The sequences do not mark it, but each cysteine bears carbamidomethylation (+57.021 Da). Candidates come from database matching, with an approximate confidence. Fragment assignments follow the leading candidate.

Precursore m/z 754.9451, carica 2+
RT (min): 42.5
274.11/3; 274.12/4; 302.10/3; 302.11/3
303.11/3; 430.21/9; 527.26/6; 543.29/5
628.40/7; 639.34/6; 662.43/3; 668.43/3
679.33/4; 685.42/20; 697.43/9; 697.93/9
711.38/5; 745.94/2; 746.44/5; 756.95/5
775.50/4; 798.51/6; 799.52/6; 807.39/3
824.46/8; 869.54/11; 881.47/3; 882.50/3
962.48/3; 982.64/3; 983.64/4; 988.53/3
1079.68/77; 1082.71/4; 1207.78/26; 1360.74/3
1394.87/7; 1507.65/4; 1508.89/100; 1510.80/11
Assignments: 628.40 is y6 | 685.42 is y7 +G | 798.51 is y8 +L | 869.54 is y9 +A | 982.64 is y10 +L | 1079.68 is y11 +P | 1207.78 is y12 +K | 697.43 is y13(2+) +W | 302.11 is b2 +DW | 430.21 is b3 +K | 527.26 is b4 +P | 711.38 is b6 +LA | 824.46 is b7 +L | 881.47 is b8 +G | 274.12 is a2 | 745.94 is prec-H2O(2+) | 746.44 is prec-NH3(2+) | 1508.89 is prec | 697.93 is y13(2+) 13C
Putative IDs:
  DWKPLALGPLIASK (prob. 99%)
Theoretical neutral mass: 1507.8762 Da
Intensity explained: 78%
Backbone bonds with an ion: 8 of 13
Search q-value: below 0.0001
Species: Caulobacter vibrioides
Precursor neutral mass: 1507.876 Da
Order not shown by the fragments: P9-K14

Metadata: The sample was taken from Caulobacter vibrioides NA1000. Sample conditions: strain: NA1000; material: whole cells. The digestion used trypsin. Data were collected on timsTOF Pro.